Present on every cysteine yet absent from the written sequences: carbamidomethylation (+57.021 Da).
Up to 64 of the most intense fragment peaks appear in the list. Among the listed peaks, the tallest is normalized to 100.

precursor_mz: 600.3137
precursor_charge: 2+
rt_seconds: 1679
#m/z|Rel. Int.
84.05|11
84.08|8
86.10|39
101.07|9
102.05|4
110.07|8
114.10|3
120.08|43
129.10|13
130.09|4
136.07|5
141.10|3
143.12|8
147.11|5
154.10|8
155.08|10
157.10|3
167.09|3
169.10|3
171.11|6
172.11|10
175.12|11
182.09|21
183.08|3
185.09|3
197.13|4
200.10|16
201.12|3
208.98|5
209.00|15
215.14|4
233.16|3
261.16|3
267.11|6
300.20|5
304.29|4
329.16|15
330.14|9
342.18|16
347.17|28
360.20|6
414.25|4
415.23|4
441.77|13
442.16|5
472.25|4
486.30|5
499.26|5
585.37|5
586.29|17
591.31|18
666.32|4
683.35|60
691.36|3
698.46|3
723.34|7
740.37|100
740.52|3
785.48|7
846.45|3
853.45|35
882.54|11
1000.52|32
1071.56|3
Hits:
#1 QAFLGPPENAR, 99%
Modifications: none; Monoisotopic mass: 1198.6095 Da; Share of listed intensity explained: 75%; Backbone bonds with an ion: 8 of 10; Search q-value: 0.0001; Measured neutral mass: 1198.613 Da; Residues whose order the peaks leave open: P7-E8, N9-A10
Identified fragments: 740.37 y7 | 683.35 y6 | 120.08 immonium F | 86.10 immonium L/I | 853.45 y8 | 1000.52 y9 | 347.17 b3 | 182.09 b2-H2O | 591.31 p-H2O²⁺ | 586.29 y5 | 200.10 b2 | 342.18 y6²⁺ | 329.16 b3-H2O | 175.12 y1 | 84.05 immonium E-H2O | 155.08 GP internal | 172.11 a2 | 330.14 b3-NH3 | 101.07 a1 | 143.12 LG-CO internal | 723.34 y7-NH3 | 171.11 LG internal | 360.20 y3 | 499.26 b5-H2O | 666.32 y6-NH3 | 102.05 immonium E | 261.16 FL internal | 183.08 b2-NH3 | 233.16 FL-CO internal | 1071.56 y10

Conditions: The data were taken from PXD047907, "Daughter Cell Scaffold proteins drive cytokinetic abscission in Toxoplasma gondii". Species: Toxoplasma gondii GT1. The sample: material: tachyzoites. enzyme=trypsin. Acquired on Q Exactive.